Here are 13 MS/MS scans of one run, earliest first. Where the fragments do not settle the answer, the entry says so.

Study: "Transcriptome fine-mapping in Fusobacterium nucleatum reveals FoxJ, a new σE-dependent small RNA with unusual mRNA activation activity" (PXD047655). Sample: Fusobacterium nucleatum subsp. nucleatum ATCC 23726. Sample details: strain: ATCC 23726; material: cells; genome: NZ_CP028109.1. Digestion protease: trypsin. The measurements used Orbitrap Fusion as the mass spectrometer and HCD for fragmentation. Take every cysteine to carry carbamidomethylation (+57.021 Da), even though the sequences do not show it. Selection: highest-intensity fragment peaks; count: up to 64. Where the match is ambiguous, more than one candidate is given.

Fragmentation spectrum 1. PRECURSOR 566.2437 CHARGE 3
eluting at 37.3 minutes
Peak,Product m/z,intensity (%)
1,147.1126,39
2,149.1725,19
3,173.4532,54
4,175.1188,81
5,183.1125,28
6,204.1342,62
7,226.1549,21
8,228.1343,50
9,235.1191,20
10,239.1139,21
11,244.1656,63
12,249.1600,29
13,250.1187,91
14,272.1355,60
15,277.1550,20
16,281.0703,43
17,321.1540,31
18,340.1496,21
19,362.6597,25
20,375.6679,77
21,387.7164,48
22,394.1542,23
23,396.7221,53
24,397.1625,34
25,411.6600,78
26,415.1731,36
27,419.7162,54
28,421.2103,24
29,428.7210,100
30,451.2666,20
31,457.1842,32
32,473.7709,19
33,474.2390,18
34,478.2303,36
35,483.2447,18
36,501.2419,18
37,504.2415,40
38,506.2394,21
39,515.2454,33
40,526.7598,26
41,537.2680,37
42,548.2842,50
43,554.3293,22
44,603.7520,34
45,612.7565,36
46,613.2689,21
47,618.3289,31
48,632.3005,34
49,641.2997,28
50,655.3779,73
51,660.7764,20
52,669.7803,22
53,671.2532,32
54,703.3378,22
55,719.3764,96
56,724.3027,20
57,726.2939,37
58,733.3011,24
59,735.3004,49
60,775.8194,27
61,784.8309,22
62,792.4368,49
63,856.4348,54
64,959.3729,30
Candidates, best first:
- GAVMNPVDHPHGGGEGK plus a calcium ion in place of two protons (+37.947 Da), site not determined [0.90]
Protein's organism: Fusobacterium nucleatum
Ions assigned: y1 (147.1126); y2 (204.1342); b3 (228.1343); y7 2+ (321.1540); y6 (504.2415); y12-H2O 2+ (603.7520); y12 2+ (612.7565); y7 (641.2997); y13-H2O 2+ (660.7764); y13 2+ (669.7803); y14-H2O 2+ (726.2939); y14 2+ (735.3004); y15 2+ (784.8309); b9 (959.3729)

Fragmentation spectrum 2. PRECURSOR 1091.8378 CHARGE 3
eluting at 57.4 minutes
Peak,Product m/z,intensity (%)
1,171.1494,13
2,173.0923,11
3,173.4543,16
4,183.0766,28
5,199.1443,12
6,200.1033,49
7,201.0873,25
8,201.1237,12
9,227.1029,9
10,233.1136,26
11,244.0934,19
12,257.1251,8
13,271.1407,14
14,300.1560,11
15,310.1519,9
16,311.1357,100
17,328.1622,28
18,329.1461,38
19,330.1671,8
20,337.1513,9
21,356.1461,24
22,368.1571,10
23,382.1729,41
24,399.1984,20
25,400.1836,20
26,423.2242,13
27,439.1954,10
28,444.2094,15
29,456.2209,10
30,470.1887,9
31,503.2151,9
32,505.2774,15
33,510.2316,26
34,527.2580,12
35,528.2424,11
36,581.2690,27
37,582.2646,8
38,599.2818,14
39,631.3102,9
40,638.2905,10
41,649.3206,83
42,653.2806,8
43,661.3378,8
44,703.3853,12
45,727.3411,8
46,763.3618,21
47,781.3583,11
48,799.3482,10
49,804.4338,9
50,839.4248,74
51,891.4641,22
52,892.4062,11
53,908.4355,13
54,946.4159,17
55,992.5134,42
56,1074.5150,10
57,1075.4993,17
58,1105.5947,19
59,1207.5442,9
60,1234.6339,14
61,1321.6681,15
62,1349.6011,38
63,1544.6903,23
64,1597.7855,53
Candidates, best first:
- EAQAQAQAQQQAGANAGSDKKDEDVAEAEVVD picked at isotope +2 [0.60]
- EAQAQAQAQQQAGAN(deam)AGSDKKDEDVAEAEVVD picked at isotope +1 [0.20]
- something unlisted [0.20]
Protein's organism: Fusobacterium nucleatum
Ions assigned, assuming the first: a2 (173.0923); b2-H2O (183.0766); internal AGA (200.1033); b2 (201.0873); y2 (233.1136); internal QAG (257.1251); internal AQA (271.1407); internal VAE (300.1560); b3-H2O (311.1357); internal QAQ (328.1622); b3 (329.1461); b4-H2O (382.1729); internal AQAQ (399.1984); b4 (400.1836); internal QAQQ (456.2209); b5-H2O (510.2316); b5 (528.2424); b6-H2O (581.2690); b6 (599.2818); b7 (727.3411); y14-NH3 (1544.6903)

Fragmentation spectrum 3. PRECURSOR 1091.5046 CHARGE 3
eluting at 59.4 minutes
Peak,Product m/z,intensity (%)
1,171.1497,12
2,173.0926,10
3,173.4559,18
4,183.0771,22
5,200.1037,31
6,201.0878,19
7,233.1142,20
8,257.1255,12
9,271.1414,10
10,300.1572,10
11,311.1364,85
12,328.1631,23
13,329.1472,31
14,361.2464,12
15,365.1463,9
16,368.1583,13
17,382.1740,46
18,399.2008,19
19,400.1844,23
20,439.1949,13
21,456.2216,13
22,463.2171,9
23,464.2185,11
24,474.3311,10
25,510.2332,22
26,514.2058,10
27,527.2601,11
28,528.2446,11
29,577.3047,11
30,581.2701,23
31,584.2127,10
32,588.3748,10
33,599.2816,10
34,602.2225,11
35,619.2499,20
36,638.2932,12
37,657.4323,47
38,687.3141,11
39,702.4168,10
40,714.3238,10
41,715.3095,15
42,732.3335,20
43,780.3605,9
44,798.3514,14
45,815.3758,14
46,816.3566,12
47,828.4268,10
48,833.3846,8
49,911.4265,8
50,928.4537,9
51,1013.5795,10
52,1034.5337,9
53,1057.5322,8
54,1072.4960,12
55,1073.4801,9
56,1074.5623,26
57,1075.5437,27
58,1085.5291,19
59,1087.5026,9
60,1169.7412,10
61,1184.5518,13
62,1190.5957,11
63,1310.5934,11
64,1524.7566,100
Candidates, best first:
- EAQAQAQAQQQAGANAGSDKKDEDVAEAEVVD picked at isotope +1 [0.75]
- EAQAQAQAQQQAGAN(deam)AGSDKKDEDVAEAEVVD [0.10]
- something unlisted [0.15]
Protein's organism: Fusobacterium nucleatum
Ions assigned, assuming the first: a2 (173.0926); b2-H2O (183.0771); internal AGA (200.1037); b2 (201.0878); y2 (233.1142); internal QAG (257.1255); internal AQA (271.1414); internal VAE (300.1572); b3-H2O (311.1364); internal QAQ (328.1631); b3 (329.1472); b4-H2O (382.1740); internal AQAQ (399.2008); b4 (400.1844); internal QAQQ (456.2216); b5-H2O (510.2332); b5 (528.2446); b6-H2O (581.2701); b6 (599.2816); b8-H2O (780.3605)

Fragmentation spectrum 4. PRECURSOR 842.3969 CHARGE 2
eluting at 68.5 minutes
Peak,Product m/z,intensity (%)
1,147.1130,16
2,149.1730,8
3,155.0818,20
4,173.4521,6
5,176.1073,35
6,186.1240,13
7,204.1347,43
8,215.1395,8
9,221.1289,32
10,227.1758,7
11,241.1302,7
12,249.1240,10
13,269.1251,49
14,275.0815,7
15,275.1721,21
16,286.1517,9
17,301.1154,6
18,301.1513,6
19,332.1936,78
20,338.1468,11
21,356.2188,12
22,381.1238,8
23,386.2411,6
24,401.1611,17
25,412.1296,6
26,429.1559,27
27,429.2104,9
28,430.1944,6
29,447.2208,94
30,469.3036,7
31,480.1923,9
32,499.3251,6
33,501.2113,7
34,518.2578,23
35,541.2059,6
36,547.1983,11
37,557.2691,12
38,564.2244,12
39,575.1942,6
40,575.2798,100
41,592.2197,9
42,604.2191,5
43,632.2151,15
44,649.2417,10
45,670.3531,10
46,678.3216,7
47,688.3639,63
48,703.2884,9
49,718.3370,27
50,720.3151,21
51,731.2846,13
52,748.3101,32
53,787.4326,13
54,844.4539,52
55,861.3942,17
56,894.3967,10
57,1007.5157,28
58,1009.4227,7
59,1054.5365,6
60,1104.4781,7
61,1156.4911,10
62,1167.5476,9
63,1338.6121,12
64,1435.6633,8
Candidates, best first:
- FTPGNCYGVIGAN(deam)GAGK [0.99]
Mods: deamidation on N13
Calculated monoisotopic mass: 1682.7723 Da
Precursor mass error: +4.1 ppm
Matched intensity: 68%
Protein's organism: Fusobacterium nucleatum
Ions assigned: y1 (147.1130); internal PG (155.0818); y2-H2O (186.1240); y2 (204.1347); a2 (221.1289); b2 (249.1240); internal PGN (269.1251); internal NC (275.0815); y3 (275.1721); internal GAN(deam)G (301.1154); y4 (332.1936); internal CYG (381.1238); internal PGNC (429.1559); y5-NH3 (430.1944); y5 (447.2208); internal CYGV (480.1923); y6 (518.2578); y7 (575.2798); internal PGNCY (592.2197); internal PGNCYG (649.2417); y8 (688.3639); y15 2+ (718.3370); y9 (787.4326); y10 (844.4539); y11 (1007.5157); y12 (1167.5476); y14 (1338.6121); y15 (1435.6633)

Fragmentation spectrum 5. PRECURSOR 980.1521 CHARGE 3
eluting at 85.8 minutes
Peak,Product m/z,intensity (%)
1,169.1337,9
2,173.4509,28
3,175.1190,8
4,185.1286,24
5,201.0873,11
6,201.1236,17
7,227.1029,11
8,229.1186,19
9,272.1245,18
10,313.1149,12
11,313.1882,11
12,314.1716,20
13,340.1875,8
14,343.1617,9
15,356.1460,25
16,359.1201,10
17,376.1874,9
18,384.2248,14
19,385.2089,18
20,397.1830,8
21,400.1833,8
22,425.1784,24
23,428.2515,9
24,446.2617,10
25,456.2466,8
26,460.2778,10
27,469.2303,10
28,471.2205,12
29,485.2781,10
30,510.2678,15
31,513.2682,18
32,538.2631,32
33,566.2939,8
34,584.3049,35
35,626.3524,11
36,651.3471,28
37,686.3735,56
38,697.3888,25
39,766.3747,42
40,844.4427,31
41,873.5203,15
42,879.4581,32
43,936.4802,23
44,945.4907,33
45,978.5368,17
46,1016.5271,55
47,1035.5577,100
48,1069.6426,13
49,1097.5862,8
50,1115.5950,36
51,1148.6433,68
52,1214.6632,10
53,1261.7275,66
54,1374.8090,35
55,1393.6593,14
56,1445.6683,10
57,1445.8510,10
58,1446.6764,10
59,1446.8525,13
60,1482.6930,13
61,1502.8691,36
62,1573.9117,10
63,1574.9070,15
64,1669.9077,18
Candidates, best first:
- TADHIIDIGVDGGEN(deam)GGTVVATGTPEEIAK picked at isotope +1 [0.85]
- TADHIIDIGVDGGENGGTVVATGTPEEIAK picked at isotope +2 [0.05]
Mods: deamidation on N15
Calculated monoisotopic mass: 2936.4251 Da
Matched intensity: 54%
Protein's organism: Fusobacterium nucleatum
Ions assigned, assuming the first: internal IA (185.1286); y2-NH3 (201.1236); internal PE (227.1029); internal ID (229.1186); internal GVD (272.1245); internal EIA (314.1716); internal PEE (356.1460); internal DGGE (359.1201); y7-H2O 2+ (385.2089); a4 (397.1830); b4 (425.1784); y4 (460.2778); internal PEEI (469.2303); a5 (510.2678); b5 (538.2631); b6 (651.3471); y6 (686.3735); b7 (766.3747); y8 (844.4427); b8 (879.4581); b9 (936.4802); y9 (945.4907); y10 (1016.5271); b10 (1035.5577); y11-H2O (1097.5862); y11 (1115.5950); y12 (1214.6632); b14 (1393.6593)

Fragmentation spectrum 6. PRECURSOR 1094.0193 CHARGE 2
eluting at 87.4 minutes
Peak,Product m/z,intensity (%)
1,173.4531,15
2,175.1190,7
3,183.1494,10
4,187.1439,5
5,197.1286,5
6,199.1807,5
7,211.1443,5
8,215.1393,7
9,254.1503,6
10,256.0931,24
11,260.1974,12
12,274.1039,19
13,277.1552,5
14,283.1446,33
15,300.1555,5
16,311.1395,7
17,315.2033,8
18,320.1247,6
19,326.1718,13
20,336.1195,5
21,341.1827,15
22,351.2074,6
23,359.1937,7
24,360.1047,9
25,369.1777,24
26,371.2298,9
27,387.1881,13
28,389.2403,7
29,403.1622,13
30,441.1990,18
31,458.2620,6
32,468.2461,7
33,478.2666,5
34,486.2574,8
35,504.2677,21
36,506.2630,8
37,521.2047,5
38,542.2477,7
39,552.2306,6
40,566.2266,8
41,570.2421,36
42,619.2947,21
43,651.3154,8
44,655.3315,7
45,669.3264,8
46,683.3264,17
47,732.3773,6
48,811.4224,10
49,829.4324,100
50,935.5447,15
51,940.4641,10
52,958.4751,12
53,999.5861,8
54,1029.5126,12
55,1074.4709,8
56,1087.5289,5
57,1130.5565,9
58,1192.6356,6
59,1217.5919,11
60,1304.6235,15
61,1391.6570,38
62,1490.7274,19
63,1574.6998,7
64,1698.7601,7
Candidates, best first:
- YFN(deam)GTIVSSSTAEPIDDEIK [0.95]
Mods: deamidation on N3
Calculated monoisotopic mass: 2186.0267 Da
Precursor mass error: -1.2 ppm
Matched intensity: 70%
Protein's organism: Fusobacterium nucleatum
Ions assigned: internal PI-CO (183.1494); internal TI-CO (187.1439); internal TI-H2O (197.1286); internal PI (211.1443); internal TI (215.1393); internal N(deam)GT-H2O (256.0931); y2 (260.1974); internal N(deam)GT (274.1039); a2 (283.1446); b2 (311.1395); internal FN(deam)G (320.1247); internal PID (326.1718); internal DDE (360.1047); y3-H2O (371.2298); internal N(deam)GTI (387.1881); y3 (389.2403); internal PIDD (441.1990); y4-H2O (486.2574); y4 (504.2677); b5-H2O (566.2266); internal PIDDE (570.2421); y5 (619.2947); internal PIDDEI (683.3264); y6 (732.3773); y7-H2O (811.4224); y7 (829.4324); y8-H2O (940.4641); y8 (958.4751); y9 (1029.5126); y10 (1130.5565); y11 (1217.5919); y12 (1304.6235); y13 (1391.6570); y14 (1490.7274)

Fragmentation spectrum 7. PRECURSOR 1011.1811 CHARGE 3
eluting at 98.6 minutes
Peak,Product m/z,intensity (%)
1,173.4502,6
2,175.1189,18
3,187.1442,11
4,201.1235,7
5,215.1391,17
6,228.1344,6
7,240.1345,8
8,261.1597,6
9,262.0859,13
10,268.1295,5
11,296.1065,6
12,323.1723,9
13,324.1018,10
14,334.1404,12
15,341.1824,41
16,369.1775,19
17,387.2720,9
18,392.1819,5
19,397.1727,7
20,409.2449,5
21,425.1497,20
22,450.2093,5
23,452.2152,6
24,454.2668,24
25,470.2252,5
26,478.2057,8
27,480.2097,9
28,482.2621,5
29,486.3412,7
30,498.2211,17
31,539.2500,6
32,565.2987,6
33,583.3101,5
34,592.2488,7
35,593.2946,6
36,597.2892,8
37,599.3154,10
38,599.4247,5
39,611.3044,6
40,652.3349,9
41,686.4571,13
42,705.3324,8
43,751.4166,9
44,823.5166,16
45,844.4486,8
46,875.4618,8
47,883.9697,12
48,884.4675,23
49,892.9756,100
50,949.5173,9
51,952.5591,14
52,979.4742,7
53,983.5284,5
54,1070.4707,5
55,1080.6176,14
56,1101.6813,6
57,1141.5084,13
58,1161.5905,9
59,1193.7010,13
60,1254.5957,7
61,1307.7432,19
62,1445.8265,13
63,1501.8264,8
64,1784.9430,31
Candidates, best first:
- LTN(-nh3)GIEVTCYIPGEGHNLQEHSIVLVR [0.70]
- something unlisted [0.30]
Ions assigned: y1 (175.1189); a2 (187.1442); internal VT (201.1235); b2 (215.1391); internal NL (228.1344); internal TC (262.0859); internal N(-nh3)GI (268.1295); internal CY-CO (296.1065); internal CY (324.1018); a4 (341.1824); b4 (369.1775); y3 (387.2720); internal N(-nh3)GIE (397.1727); internal TCY (425.1497); a5 (454.2668); internal PGEGH (478.2057); b5 (482.2621); y4 (486.3412); a6 (583.3101); internal PGEGHN (592.2488); b6-H2O (593.2946); y5 (599.4247); b6 (611.3044); y6 (686.4571); y13 2+ (751.4166); y7 (823.5166); y15 2+ (844.4486); y16-H2O 2+ (883.9697); y16-NH3 2+ (884.4675); y16 2+ (892.9756); y17 2+ (949.5173); y8 (952.5591); y9 (1080.6176); y20 2+ (1161.5905); y10 (1193.7010); y11 (1307.7432); y13 (1501.8264); y16 (1784.9430)

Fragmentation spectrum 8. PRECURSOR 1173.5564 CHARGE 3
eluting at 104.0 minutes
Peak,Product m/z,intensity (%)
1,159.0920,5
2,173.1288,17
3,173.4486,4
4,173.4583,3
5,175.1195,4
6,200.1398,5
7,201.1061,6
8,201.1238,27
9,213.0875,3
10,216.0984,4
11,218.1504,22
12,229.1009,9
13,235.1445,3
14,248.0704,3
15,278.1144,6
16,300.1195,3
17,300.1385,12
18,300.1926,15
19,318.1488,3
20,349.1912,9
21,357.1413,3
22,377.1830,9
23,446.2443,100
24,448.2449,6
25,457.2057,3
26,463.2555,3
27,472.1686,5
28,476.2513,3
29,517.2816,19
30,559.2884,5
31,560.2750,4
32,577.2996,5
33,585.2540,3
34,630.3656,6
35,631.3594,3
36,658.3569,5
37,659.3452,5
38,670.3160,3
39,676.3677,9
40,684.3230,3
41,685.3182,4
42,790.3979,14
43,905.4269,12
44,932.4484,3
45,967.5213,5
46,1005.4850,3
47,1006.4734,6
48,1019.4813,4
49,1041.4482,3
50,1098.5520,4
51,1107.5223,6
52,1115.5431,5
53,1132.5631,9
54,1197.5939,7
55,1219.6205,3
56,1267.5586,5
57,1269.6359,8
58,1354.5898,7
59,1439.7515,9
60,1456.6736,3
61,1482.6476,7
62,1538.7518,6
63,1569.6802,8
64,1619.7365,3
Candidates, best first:
- TVVYNVNDNVLDGSETVISGASCTTNCLAPM(ox)AK picked at isotope +2 [0.80]
- something unlisted [0.20]
Ions assigned: a2 (173.1288); y2-H2O (200.1398); b2 (201.1238); internal SGA (216.0984); y2 (218.1504); b3 (300.1926); internal VYN (377.1830); b4 (463.2555); internal VVYN (476.2513); b5-H2O (559.2884); b5-NH3 (560.2750); b5 (577.2996); b6-H2O (658.3569); b6-NH3 (659.3452); b6 (676.3677); b9 (1019.4813)

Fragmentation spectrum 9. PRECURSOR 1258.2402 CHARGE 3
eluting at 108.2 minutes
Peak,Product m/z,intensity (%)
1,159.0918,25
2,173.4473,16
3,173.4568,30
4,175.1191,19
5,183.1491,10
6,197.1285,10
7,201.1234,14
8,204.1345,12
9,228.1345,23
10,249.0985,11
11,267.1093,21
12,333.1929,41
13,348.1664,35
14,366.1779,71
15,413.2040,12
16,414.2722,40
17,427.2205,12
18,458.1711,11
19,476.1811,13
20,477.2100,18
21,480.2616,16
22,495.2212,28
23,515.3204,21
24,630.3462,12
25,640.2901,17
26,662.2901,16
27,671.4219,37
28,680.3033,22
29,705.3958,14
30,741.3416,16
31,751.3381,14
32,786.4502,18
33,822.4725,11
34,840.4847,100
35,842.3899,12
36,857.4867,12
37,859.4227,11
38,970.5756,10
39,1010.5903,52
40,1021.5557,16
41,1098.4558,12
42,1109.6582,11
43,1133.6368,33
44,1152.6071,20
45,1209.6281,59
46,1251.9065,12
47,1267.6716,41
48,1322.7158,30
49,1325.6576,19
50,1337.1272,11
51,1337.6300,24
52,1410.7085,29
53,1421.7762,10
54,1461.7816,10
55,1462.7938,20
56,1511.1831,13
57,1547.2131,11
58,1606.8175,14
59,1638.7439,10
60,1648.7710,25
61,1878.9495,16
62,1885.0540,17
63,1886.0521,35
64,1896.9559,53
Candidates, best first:
- EVHEGQATMDWMEQEQERGITITSAATTCFWK picked at isotope +2 [0.85]
- something unlisted [0.15]
Mods: only the fixed ones
Calculated monoisotopic mass: 3769.6811 Da
Matched intensity: 28%
Protein's organism: Fusobacterium nucleatum
Ions assigned: imm. W (159.0918); a2 (201.1234); y2 (333.1929); b3-H2O (348.1664); b3 (366.1779); b4-H2O (477.2100); y3 (480.2616); b4 (495.2212); y4 (640.2901); b6-H2O (662.2901); b6 (680.3033); y5 (741.3416); b7 (751.3381); y6 (842.3899); b10 (1098.4558); y22 2+ (1337.1272); y22 2+ isotope (1337.6300); y28 2+ (1638.7439)

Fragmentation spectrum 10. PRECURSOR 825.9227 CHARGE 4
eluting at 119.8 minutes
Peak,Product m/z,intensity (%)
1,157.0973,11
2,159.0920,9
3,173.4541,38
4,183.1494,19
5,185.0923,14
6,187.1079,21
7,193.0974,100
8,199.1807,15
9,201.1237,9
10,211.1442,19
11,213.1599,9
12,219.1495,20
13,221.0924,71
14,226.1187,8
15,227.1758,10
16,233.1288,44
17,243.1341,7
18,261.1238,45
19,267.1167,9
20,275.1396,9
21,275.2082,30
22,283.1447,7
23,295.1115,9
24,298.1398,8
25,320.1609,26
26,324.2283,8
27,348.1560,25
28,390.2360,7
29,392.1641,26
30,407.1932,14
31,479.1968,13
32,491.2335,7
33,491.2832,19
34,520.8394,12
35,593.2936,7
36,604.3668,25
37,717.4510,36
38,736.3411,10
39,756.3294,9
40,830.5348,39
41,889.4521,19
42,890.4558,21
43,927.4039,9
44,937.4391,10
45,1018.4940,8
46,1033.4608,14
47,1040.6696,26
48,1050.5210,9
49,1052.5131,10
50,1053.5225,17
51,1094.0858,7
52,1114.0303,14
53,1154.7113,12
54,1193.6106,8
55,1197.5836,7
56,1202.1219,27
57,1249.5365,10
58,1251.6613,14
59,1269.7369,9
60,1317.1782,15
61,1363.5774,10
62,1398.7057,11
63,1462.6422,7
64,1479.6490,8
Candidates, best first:
- GYVSPYMVTDSERMTAELDNPLILLTDKK picked at isotope +1 [0.99]
Mods: none
Calculated monoisotopic mass: 3298.6465 Da
Matched intensity: 73%
Protein's organism: Fusobacterium nucleatum
Ions assigned: internal SP-CO (157.0973); internal PL-CO (183.1494); internal SP (185.0923); y3-NH3 2+ (187.1079); a2 (193.0974); internal LI-CO (199.1807); internal VT (201.1237); internal PL (211.1442); b2 (221.0924); internal LI (227.1758); internal PY-CO (233.1288); internal EL (243.1341); internal PY (261.1238); internal YM-CO (267.1167); y2 (275.2082); internal YM (295.1115); b3 (320.1609); internal PLI (324.2283); internal SPY (348.1560); y3 (390.2360); internal PYM (392.1641); b4 (407.1932); internal SPYM (479.1968); internal PYMV (491.2335); y4 (491.2832); y9 2+ (520.8394); y5 (604.3668); y6 (717.4510); y7 (830.5348); y9 (1040.6696); y19 2+ (1094.0858); y10 (1154.7113); y21-NH3 2+ (1193.6106); y21 2+ (1202.1219); y22 2+ (1251.6613); y11 (1269.7369); y23 2+ (1317.1782); y24 2+ (1398.7057)

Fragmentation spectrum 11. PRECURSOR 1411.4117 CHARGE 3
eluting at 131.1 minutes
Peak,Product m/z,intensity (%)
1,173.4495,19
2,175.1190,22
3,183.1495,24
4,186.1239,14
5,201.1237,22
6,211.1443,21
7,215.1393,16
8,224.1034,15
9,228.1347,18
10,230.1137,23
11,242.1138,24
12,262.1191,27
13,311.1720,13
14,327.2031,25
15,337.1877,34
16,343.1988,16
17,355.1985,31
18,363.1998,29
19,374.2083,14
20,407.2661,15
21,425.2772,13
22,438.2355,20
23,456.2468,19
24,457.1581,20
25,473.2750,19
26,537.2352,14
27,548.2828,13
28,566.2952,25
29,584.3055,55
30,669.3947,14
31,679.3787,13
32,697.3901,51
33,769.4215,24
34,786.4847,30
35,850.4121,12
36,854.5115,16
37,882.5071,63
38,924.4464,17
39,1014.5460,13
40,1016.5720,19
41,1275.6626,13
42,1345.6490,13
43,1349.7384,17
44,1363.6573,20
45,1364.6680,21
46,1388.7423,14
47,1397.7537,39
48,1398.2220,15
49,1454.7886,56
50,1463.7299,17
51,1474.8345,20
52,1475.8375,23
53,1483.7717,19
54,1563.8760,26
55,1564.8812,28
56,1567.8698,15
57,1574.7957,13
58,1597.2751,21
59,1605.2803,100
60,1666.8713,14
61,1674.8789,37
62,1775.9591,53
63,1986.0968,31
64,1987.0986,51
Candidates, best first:
- GKPGSITQIPILTMPEDDITHPIPDLTGYITEGQIILSR picked at isotope +2 [0.90]
Mods: none
Calculated monoisotopic mass: 4229.2294 Da
Matched intensity: 41%
Protein's organism: Fusobacterium nucleatum
Ions assigned: y1 (175.1190); b2 (186.1239); internal PGS-H2O (224.1034); internal PGS (242.1138); internal ITQ (343.1988); internal PGSI (355.1985); internal PILT (425.2772); internal PGSIT (456.2468); internal PEDD (457.1581); internal PGSITQ (584.3055); b8 (769.4215); y7 (786.4847); a9 (854.5115); b9 (882.5071); y9 (1016.5720); y23-NH3 2+ (1275.6626); y12 (1349.7384); y14 (1563.8760); y14 isotope (1564.8812); y30 2+ (1674.8789); y16 (1775.9591); y18 (1986.0968); y18 isotope (1987.0986)

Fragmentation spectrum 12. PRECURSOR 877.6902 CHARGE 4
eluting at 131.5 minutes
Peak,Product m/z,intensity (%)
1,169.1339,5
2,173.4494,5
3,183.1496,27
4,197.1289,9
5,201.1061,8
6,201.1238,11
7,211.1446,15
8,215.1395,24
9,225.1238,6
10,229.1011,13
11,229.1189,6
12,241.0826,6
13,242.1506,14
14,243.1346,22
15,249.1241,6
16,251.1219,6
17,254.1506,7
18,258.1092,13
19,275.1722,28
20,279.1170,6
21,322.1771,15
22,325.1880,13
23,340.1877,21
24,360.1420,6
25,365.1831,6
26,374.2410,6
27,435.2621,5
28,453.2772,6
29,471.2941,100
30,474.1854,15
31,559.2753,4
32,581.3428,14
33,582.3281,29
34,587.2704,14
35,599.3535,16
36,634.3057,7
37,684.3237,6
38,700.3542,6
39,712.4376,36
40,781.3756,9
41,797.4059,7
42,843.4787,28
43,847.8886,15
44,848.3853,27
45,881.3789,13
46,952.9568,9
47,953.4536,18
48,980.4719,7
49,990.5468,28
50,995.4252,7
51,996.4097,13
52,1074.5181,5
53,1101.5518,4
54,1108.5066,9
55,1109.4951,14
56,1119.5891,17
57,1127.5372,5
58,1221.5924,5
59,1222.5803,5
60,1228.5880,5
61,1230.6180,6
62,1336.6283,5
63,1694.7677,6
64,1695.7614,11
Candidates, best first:
- ELPLPMMNILN(deam)GGAHADSAVDLQEFMIQPVGAK [0.70]
- ELPLPMMN(deam)ILNGGAHADSAVDLQEFMIQPVGAK [0.15]
- something unlisted [0.15]
Protein's organism: Fusobacterium nucleatum
Ions assigned, assuming the first: internal PV-CO (169.1339); internal LP-CO (183.1496); internal PV (197.1289); internal PM-CO (201.1061); y2-NH3 (201.1238); internal LP (211.1446); a2 (215.1395); b2-H2O (225.1238); internal PM (229.1011); internal LN(deam) (229.1189); internal LQ (242.1506); b2 (243.1346); internal FM-CO (251.1219); internal PVG (254.1506); internal QE (258.1092); y3 (275.1722); internal FM (279.1170); b3-H2O (322.1771); internal QPV (325.1880); b3 (340.1877); internal PMM (360.1420); y4 (374.2410); b4-H2O (435.2621); b4 (453.2772); y5 (471.2941); internal PMMN (474.1854); y6-NH3 (582.3281); internal PMMNI (587.2704); y6 (599.3535); internal PLPMMN (684.3237); internal PMMNIL (700.3542); y7 (712.4376); y8 (843.4787); y9 (990.5468); b21 2+ (1074.5181); y10 (1119.5891); y11-NH3 (1230.6180)

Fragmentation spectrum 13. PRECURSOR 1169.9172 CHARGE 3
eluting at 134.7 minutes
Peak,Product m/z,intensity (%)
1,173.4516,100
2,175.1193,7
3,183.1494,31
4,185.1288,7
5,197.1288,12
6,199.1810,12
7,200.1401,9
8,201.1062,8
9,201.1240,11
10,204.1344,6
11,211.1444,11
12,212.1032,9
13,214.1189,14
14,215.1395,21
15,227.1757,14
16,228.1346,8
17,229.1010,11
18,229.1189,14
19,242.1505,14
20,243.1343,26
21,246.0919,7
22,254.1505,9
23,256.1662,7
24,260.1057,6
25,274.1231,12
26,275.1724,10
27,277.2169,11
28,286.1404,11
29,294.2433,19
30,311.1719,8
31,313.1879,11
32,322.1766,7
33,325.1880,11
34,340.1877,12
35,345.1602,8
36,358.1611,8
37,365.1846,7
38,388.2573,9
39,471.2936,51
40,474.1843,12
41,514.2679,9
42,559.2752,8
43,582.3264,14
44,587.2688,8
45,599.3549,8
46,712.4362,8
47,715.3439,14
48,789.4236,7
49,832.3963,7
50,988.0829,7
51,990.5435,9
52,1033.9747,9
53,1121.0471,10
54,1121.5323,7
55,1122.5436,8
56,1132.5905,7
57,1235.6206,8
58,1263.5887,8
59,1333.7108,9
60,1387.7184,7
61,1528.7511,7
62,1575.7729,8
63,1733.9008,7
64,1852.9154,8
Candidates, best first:
- ELPLPMMNILN(deam)GGAHADSAVDLQEFMIQPVGAK [0.70]
- ELPLPMMN(deam)ILNGGAHADSAVDLQEFMIQPVGAK [0.15]
- something unlisted [0.15]
Protein's organism: Fusobacterium nucleatum
Ions assigned, assuming the first: y2-H2O (200.1401); y2-NH3 (201.1240); a2 (215.1395); internal VGA (228.1346); b2 (243.1343); internal PVG (254.1505); y3 (275.1724); internal LN(deam)G (286.1404); b3-H2O (322.1766); internal QPV (325.1880); b3 (340.1877); y5 (471.2936); internal PMMN (474.1843); y6-NH3 (582.3264); internal PMMNI (587.2688); y6 (599.3549); y7 (712.4362); y9 (990.5435); y22 2+ (1121.0471); b22-NH3 2+ (1122.5436); y30-H2O 2+ (1575.7729)